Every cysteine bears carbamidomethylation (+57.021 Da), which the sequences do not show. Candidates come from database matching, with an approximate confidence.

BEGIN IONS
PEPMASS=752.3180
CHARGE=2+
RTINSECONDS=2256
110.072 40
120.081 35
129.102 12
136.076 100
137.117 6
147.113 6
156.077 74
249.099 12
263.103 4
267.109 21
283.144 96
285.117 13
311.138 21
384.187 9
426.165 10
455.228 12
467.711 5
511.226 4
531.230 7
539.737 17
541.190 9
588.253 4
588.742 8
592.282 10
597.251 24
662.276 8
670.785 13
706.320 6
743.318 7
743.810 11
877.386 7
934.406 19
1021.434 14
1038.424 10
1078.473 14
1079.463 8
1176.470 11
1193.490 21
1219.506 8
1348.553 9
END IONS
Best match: YFDGSGGNNHAVEH
P(correct): 99%
Modifications: none
Calculated mass: 1502.6175 Da
Precursor error: +2.6 ppm
Share of listed intensity explained: 91%
Backbone bonds with an ion: 12 of 13
Precursor neutral mass: 1502.621 Da
Peaks accounted for: {"156.077": "y1+", "285.117": "y2+", "384.187": "y3+", "455.228": "y4+", "592.282": "y5+", "706.320": "y6+", "877.386": "y8+", "934.406": "y9+", "467.711": "y9++", "1021.434": "y10+", "511.226": "y10++", "1078.473": "y11+", "539.737": "y11++", "1193.490": "y12+", "597.251": "y12++", "670.785": "y13++", "311.138": "b2+", "426.165": "b3+", "1219.506": "b12+", "1348.553": "b13+", "267.109": "y2-H2O+", "531.230": "y11-NH3++", "1176.470": "y12-NH3+", "588.253": "y12-H2O++", "588.742": "y12-NH3++", "662.276": "y13-NH3++", "283.144": "a2+", "743.318": "p-H2O++", "743.810": "p-NH3++", "263.103": "int(FD)", "110.072": "H immonium", "120.081": "F immonium", "136.076": "Y immonium"}

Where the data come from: Biological source: Homo sapiens. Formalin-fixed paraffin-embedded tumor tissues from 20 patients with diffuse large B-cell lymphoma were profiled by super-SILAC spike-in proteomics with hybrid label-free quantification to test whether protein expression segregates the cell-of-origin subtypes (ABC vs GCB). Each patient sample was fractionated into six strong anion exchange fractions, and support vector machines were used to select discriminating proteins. Experimental condition: material: formalin-fixed paraffin-embedded tumor tissue; clinical group: diffuse large B-cell lymphoma; mixed: patient tumor and super-SILAC cell line standard; extract: tryptic peptides, strong anion exchange fractionation. The peptide ions were fragmented by HCD.